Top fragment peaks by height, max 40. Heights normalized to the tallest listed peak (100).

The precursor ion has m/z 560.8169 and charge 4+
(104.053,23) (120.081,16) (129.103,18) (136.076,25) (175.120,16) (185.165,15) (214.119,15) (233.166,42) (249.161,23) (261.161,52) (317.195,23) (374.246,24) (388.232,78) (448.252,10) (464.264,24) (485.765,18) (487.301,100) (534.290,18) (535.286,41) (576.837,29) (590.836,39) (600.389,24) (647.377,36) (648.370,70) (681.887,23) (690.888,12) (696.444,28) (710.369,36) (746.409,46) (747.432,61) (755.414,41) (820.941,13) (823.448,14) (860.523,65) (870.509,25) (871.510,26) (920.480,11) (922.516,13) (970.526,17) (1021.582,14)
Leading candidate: VNIVVHGHNPLLSEMIVAAAR
Match probability: 0.99
Chemical formula: C99H166N30O27S
Calculated mass: 2239.2259 Da
Precursor mass error: +5.6 ppm
Intensity explained: 44%
Bond coverage: 12 of 20
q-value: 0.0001
What each peak is: y1 (175.12); y3 (317.20); y4 (388.23); y5 (487.30); y6 (600.39); b2 (214.12); b9 (970.53); b9++ (485.77); b10++ (534.29); b11++ (590.84); b12++ (647.38); b13++ (690.89); b14++ (755.41); b15++ (820.94); b13-H2O++ (681.89); b14-H2O++ (746.41); imm M (104.05)

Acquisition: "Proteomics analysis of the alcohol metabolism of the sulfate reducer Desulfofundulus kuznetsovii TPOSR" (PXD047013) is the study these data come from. Biological source: Desulfofundulus sp. TPOSR. Sample conditions: strain: TPOSR (DSM 110707); genome: GCF_011393055.1; material: cells; treatment: lactate (20 mM) as electron donor; time: mid-exponential phase. Digestion of the proteins employed trypsin. Spectra were recorded on Orbitrap Exploris 480 using HCD fragmentation.